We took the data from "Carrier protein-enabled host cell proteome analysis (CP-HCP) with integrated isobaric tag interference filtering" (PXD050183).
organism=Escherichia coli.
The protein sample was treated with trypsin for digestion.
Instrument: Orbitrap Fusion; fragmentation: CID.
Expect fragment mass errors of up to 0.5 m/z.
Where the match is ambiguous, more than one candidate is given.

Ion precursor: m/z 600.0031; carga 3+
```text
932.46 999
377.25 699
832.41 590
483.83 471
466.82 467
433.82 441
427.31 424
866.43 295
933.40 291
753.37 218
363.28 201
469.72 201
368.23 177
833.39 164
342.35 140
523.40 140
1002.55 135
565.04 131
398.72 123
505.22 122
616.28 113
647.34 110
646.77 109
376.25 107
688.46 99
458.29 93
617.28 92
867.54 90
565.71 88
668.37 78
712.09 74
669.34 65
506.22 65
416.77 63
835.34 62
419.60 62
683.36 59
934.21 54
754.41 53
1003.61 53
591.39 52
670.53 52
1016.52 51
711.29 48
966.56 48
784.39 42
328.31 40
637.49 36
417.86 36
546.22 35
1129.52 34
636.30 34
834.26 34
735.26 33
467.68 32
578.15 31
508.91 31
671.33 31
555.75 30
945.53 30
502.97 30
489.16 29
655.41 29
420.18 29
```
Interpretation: [TMT6plex]-IDASHLPFAQNISR
Confidence: 0.99
PTMs: a TMT 6/10/11-plex tag on the N-terminus | Calculated mass: 1796.9736 Da | Mass error: +7.7 ppm | Explained intensity: 50% | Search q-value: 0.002 | Protein: D-tagatose-1,6-bisphosphate aldolase subunit GatY (gatY, Q8X4R2) | Observed mass: 1796.987 Da
Matched peaks: 932.46 [y8], 377.25 [b5++], 466.82 [y8++], 433.82 [b6++], 866.43 [b6], 933.40 [y8 isotope], 753.37 [b5], 523.40 [y9++], 616.28 [b4], 646.77 [b10-NH3++ or b10-H2O++], 688.46 [y6], 458.29 [b2], 617.28 [y5], 867.54 [b6 isotope], 835.34 [y7], 754.41 [b5 isotope], 591.39 [b9++], 555.75 [b8++], 945.53 [b7-H2O], 489.16 [y4], 655.41 [b10++]